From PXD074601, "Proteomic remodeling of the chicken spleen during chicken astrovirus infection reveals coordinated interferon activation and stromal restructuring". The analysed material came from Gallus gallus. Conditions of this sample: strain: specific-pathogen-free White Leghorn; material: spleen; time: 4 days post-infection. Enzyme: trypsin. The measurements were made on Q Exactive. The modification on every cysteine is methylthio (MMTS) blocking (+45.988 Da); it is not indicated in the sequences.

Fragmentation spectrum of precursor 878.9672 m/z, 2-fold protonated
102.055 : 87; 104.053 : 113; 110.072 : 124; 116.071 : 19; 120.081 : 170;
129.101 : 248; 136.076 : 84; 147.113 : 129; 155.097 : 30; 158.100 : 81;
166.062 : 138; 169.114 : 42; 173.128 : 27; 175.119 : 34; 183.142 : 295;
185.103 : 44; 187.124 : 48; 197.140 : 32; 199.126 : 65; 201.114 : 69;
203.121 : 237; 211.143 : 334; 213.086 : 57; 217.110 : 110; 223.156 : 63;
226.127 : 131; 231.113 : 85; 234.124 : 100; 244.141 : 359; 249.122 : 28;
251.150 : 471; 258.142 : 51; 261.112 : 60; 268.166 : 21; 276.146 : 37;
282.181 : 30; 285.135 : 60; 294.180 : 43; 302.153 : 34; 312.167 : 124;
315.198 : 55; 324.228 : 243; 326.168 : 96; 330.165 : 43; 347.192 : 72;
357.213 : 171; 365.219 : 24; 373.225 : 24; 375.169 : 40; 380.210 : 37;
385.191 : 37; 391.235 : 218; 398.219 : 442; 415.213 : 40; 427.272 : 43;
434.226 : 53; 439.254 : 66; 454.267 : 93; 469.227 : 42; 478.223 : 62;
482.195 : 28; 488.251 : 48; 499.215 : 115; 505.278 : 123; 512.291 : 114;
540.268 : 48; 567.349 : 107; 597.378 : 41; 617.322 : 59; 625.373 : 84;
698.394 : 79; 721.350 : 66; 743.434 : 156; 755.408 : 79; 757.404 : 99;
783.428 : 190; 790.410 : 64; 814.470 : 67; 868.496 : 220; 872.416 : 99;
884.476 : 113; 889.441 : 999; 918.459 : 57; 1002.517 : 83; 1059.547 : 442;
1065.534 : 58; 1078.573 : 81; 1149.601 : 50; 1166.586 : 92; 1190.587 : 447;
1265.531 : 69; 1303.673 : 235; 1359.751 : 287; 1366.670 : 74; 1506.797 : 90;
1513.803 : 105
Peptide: KDPLLMGIPASENPFK
Match confidence: near certain, 99%
PTMs: none
Molecular formula: C80H129N19O23S
Intensity explained: 45%
Cleavages seen: 11 of 15
Protein: Guanine nucleotide-binding protein subunit gamma (GNG12, A0A8V1A0I9)
Residues: 145-160
Species: Gallus gallus
Measured neutral mass: 1755.920 Da
Matched peaks: 102.055 = E immonium, 104.053 = M immonium, 120.081 = F immonium, 129.101 = y1-H2O, 147.113 = y1, 268.166 = int. GIP, 282.181 = int. IPA, 294.180 = y2, 302.153 = int. LMG, 324.228 = int. PLL, 326.168 = int. DPL, 373.225 = y3-H2O, 391.235 = y3, 439.254 = int. DPLL, 454.267 = b4, 488.251 = y4-NH3, 499.215 = int. PASEN, 505.278 = y4, 512.291 = int. PLLMG, 567.349 = b5, 625.373 = int. PLLMGI, 698.394 = b6, 721.350 = y6, 755.408 = b7, 757.404 = y14(2+), 868.496 = b8, 872.416 = y8-NH3, 889.441 = y8, 1002.517 = y9, 1059.547 = y10, 1190.587 = y11, 1303.673 = y12, 1513.803 = y14
Probably mixed in: IHFPLATYAPVISAEK, charge 2, m/z 878.99; its peaks: 251.150 = b2, 347.192 = y3, 398.219 = b3, 434.226 = y4, 743.434 = y7, 814.470 = y8, 1078.573 = y10, 1359.751 = y13